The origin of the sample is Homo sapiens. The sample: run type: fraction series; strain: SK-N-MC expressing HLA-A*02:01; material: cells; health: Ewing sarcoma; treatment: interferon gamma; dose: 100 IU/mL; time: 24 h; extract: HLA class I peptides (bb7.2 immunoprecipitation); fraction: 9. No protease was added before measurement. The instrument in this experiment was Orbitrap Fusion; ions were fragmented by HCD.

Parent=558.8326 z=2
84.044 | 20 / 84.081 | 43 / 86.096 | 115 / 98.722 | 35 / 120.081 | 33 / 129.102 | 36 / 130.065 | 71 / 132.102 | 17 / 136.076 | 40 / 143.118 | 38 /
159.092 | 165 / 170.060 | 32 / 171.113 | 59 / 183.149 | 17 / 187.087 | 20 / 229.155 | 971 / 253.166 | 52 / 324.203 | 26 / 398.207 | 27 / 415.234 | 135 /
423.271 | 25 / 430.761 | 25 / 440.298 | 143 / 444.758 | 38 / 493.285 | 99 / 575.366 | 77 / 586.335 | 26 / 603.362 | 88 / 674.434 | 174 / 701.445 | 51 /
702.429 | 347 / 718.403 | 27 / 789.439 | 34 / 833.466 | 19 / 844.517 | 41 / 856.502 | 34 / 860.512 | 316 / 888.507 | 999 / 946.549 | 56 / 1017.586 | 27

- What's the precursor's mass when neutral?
  By the relation M = (m/z − 1.00728) × 2, M is 1115.651 Da.

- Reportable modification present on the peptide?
  No, none.

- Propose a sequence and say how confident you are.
  VALRYVWPL
Match confidence: high, 99%

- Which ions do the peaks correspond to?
  immonium L/I at 86.096, y(1) at 132.102, immonium Y at 136.076, a(2) at 143.118, immonium W at 159.092, b(2) at 171.113, y(2) at 229.155, y(3) at 415.234, b(4)-NH3 at 423.271, b(4) at 440.298, b(7)^2 at 444.758, b(8)^2 at 493.285, a(5) at 575.366, b(5)-NH3 at 586.335, b(5) at 603.362, a(6) at 674.434, b(6) at 702.429, y(6) at 833.466, a(7) at 860.512, b(7) at 888.507, y(7) at 946.549, y(8) at 1017.586

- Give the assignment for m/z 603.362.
  m/z 603.362 represents b(5), namely the first 5 residues (VALRY), charge 1+.

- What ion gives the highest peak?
  The peak at m/z 888.507 is assigned to b(7), which represents the first 7 residues (VALRYVW), charge 1+.